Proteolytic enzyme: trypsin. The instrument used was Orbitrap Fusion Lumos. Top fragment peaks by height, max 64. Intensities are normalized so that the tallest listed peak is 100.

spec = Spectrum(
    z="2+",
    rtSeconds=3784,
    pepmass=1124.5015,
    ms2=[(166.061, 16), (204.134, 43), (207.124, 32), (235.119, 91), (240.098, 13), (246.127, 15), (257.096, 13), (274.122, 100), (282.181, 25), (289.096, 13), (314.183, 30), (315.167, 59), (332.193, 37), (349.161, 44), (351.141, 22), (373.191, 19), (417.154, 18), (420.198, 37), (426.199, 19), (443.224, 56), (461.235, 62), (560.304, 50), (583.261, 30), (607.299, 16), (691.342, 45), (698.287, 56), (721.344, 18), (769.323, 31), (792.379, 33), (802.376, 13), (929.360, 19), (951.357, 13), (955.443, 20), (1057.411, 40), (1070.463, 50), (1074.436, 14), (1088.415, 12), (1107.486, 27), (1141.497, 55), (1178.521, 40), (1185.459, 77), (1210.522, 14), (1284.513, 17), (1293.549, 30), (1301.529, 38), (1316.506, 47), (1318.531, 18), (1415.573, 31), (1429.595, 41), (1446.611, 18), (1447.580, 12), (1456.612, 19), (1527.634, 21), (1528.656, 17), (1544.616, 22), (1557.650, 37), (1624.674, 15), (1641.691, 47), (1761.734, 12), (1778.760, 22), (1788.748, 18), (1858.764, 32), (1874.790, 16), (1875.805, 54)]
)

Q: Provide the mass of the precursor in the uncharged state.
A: M = (m/z − 1.00728) × 2 = 2246.988 Da.

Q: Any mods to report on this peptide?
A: Yes. What should be reported: carbamidomethylation on C2 and carbamidomethylation on C11.

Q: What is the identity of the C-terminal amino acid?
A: Lysine, symbol K.

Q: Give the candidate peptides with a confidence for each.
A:
  IC(+57.02)VPHNAYDAC(+57.02)QQMVEQGK: 0.99

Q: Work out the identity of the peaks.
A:
m/z 274.122: b2
m/z 235.119: PH internal
m/z 461.235: y4
m/z 315.167: y3-17
m/z 443.224: y4-18
m/z 698.287: PHNAYD internal
m/z 1141.497: b10
m/z 1875.805: y16
m/z 1070.463: b9
m/z 560.304: y5
m/z 1641.691: y14
m/z 691.342: y6
m/z 349.161: PHN internal
m/z 204.134: y2
m/z 1429.595: b12
m/z 1178.521: y10
m/z 1301.529: b11
m/z 332.193: y3
m/z 1557.650: b13
m/z 420.198: PHNA internal
m/z 792.379: b7
m/z 1858.764: y16-17
m/z 207.124: PH-28 internal
m/z 1293.549: y11
m/z 583.261: PHNAY internal
m/z 314.183: y3-18
m/z 1107.486: y9
m/z 1778.760: y15
m/z 1527.634: y13
m/z 955.443: b8
m/z 1456.612: y12
m/z 373.191: b3
m/z 721.344: b6
m/z 417.154: C(+57.02)QQ internal
m/z 1284.513: b11-17
m/z 607.299: b5
m/z 246.127: a2
m/z 1624.674: y14-17
m/z 289.096: C(+57.02)Q internal
m/z 802.376: y7-17
m/z 1761.734: y15-17

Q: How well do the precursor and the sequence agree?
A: The computed m/z is 1124.5008; the error is therefore +0.6 ppm.

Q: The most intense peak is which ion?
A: mz=274.122; ion=b2; description=the first 2 residues (IC), charge 1+